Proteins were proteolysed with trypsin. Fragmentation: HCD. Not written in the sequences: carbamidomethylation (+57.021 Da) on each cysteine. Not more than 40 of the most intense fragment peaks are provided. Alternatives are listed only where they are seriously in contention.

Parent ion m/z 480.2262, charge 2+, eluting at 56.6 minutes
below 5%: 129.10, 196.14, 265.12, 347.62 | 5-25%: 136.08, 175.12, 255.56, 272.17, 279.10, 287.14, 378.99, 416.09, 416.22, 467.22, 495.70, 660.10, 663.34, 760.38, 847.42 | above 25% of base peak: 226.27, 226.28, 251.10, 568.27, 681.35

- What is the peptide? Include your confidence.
  DYLTYER (prob. 95%)

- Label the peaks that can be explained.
  136.08 -> immonium Y | 175.12 -> y1+ | 251.10 -> a2+ | 265.12 -> internal-TY | 279.10 -> b2+ | 287.14 -> y2-NH3+ | 467.22 -> y3+ | 568.27 -> y4+ | 663.34 -> y5-H2O+ | 681.35 -> y5+

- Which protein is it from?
  Suppressor of forked domain-containing protein (CHLRE_12g506050v5, A0A2K3D2X4, Chlamydomonas reinhardtii), residues 274 to 280.

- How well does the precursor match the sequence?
  Error -1.8 ppm vs. calculated m/z 480.2271.

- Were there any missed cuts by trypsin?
  It has none.

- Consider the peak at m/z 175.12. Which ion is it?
  m/z 175.12 is identified as y1+, representing the last residue (R), charge 1+.